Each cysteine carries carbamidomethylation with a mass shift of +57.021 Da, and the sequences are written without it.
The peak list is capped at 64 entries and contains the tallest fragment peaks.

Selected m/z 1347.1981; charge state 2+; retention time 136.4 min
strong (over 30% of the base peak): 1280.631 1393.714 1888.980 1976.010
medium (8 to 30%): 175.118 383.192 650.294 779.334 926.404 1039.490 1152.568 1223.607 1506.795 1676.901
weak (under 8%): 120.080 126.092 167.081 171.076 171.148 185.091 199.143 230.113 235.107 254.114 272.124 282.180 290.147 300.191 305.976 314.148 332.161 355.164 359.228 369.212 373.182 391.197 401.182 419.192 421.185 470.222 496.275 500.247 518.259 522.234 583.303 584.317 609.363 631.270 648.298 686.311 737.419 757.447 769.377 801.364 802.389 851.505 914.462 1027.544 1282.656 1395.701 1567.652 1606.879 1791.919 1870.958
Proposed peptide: VVTSPSFSPDK[Acetyl]ILGAILFEQTMDR (0.90)
PTMs: acetylation on K11
Matched intensity: 90%
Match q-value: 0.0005
Source protein: Fructose-bisphosphate aldolase class 1 (fda, P67472)
Location: 57-80
Protein's organism: Staphylococcus aureus
Peak labels:
175.118,y_1
290.147,y_2
421.185,y_3
522.234,y_4
650.294,y_5
779.334,y_6
926.404,y_7
1039.490,y_8
1152.568,y_9
1223.607,y_10
1280.631,y_11
1393.714,y_12
1506.795,y_13
1676.901,y_14
1791.919,y_15
1888.980,y_16
1976.010,y_17
199.143,b_2
300.191,b_3
1870.958,y_16-H2O
282.180,b_3-H2O
369.212,b_4-H2O
1282.656,b_12-H2O
171.148,a_2
167.081,internal-SP-H2O
185.091,internal-SP
230.113,internal-QT
235.107,internal-SF
254.114,internal-SPS-H2O
272.124,internal-SPS
314.148,internal-PSF-H2O
332.161,internal-PSF
383.192,internal-PDK[Acetyl]
419.192,internal-SPSF
470.222,internal-SPDK[Acetyl]
496.275,internal-PDK[Acetyl]I
518.259,internal-LFEQ
609.363,internal-PDK[Acetyl]IL
631.270,internal-PSFSPD
120.080,immonium F
126.092,immonium K(ac)-NH3

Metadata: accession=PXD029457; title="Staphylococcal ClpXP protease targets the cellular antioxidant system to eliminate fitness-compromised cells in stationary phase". Sample origin: Staphylococcus aureus. Protease: trypsin. Measured on Orbitrap Fusion Lumos.